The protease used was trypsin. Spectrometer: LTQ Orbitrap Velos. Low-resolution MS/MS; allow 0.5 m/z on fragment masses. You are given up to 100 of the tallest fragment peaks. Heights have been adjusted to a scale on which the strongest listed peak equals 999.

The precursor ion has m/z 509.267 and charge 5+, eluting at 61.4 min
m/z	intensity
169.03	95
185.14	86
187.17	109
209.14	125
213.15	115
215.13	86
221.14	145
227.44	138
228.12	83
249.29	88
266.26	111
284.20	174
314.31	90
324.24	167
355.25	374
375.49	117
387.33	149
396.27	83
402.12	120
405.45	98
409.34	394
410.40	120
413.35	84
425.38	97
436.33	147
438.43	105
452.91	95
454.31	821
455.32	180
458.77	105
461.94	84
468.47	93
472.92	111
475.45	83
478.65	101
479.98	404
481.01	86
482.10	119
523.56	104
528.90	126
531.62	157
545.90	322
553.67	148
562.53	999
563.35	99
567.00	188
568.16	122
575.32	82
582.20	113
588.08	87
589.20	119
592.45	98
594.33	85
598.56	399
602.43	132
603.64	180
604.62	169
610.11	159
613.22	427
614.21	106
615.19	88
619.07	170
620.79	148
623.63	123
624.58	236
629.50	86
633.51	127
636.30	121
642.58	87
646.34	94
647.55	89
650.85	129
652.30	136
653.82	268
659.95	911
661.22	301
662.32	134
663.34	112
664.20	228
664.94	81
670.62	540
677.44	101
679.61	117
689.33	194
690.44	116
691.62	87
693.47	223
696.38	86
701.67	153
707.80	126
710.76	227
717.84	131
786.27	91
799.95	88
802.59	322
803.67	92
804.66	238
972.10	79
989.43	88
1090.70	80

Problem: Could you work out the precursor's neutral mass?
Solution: Using (m/z − 1.00728) × 5, the mass is 2541.299 Da.

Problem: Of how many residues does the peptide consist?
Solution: 22 residues in total.

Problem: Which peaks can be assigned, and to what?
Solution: b2 at 169.03, y2 or b3 at 284.20, y3 at 355.25, y11^3 at 409.34, y4-H2O at 436.33, y4 at 454.31, y4 isotope at 455.32, b9^2 at 545.90, y10^2 at 562.53, b10^2 at 602.43, y11^2 at 613.22, b11^2 at 659.95, y12^2 at 670.62

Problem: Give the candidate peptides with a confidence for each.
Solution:
  APDELHYTYLDTFGRPVIVAHK	99%

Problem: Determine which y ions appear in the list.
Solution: y3, y4, y10, y11 and y12.

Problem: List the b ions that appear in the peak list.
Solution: b2, b9, b10 and b11.